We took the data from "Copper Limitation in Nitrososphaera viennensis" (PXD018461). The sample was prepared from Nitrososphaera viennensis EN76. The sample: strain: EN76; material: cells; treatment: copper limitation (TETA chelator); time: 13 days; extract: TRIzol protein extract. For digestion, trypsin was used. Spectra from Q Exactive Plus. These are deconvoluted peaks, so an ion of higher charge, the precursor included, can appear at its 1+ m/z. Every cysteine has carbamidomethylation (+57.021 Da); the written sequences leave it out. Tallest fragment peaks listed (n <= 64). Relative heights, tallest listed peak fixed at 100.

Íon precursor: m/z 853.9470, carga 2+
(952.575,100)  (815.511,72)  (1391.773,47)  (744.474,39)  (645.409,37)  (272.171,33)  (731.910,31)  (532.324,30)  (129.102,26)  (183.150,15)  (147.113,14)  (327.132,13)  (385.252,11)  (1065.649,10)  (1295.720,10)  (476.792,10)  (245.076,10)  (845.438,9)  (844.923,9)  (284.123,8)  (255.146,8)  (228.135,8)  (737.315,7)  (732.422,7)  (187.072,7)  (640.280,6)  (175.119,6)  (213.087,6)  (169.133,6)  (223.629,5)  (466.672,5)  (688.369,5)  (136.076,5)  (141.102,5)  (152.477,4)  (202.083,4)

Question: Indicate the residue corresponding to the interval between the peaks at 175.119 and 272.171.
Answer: The gap amounts to 97.052; the matching residue is proline (P) at residue mass 97.053.

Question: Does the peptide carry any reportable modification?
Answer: No modifications to list.

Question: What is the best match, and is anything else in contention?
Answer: EDAPDNLHAVIFLPR
Probability: 99%
Alternatives: none in contention

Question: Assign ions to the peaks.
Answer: 175.119 = y1 | 187.072 = int(DA) | 213.087 = int(PD) | 228.135 = int(NL) | 245.076 = b2 | 255.146 = y2-NH3 | 272.171 = y2 | 284.123 = int(DAP) | 385.252 = y3 | 476.792 = y8^2 | 532.324 = y4 | 645.409 = y5 | 731.910 = y13^2 | 737.315 = b7-H2O | 744.474 = y6 | 815.511 = y7 | 845.438 = precursor-NH3^2 | 952.575 = y8 | 1065.649 = y9 | 1391.773 = y12